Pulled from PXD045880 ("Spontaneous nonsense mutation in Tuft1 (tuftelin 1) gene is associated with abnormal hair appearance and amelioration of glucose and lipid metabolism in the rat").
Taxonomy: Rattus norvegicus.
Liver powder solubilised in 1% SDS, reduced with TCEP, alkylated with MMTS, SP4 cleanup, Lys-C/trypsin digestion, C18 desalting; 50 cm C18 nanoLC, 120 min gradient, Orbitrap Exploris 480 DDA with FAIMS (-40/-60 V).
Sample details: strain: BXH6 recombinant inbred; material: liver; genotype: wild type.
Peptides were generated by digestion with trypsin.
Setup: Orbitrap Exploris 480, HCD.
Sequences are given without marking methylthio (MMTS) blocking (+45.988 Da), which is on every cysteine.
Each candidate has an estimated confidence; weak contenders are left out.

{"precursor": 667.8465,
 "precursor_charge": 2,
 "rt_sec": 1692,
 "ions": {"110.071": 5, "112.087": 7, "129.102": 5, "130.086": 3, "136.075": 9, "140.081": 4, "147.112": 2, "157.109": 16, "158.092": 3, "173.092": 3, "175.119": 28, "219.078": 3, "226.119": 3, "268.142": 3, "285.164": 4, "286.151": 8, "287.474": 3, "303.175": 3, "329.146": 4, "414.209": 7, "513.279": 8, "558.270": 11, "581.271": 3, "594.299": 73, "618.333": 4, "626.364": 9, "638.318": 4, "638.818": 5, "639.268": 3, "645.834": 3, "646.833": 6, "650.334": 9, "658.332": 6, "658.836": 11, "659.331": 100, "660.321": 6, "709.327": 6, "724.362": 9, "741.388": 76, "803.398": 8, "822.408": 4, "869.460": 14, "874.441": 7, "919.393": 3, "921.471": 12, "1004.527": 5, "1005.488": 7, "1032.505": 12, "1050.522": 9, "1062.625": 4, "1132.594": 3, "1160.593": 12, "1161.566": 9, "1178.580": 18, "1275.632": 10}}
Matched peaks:
- R-NH3 immonium, 112.087
- Y immonium, 136.075
- y1-H2O, 157.109
- y1-NH3, 158.092
- y1, 175.119
- b2-NH3, 268.142
- b2, 285.164
- y2-NH3, 286.151
- y2, 303.175
- b3, 414.209
- b4, 513.279
- y9-NH3^2+, 581.271
- y4, 594.299
- b5, 626.364
- precursor-H2O^2+, 658.836
- precursor-NH3^2+, 659.331
- y5, 709.327
- b6-NH3, 724.362
- b6, 741.388
- y6, 822.408
- b7, 869.460
- y7, 921.471
- b8, 1032.505
- y8, 1050.522
- y9-NH3, 1161.566
- y9, 1178.580
Proposed peptide: RQEVLDQYQR 99%
Modified residues: none | Molecular formula: C56H91N19O19 | Error: +3.4 ppm | From protein: Spectrin alpha chain, erythrocytic 1 (Spta1, D4A678) | Protein's organism: Rattus norvegicus | Measured neutral mass: 1333.678 Da | Residues the ladder does not order: none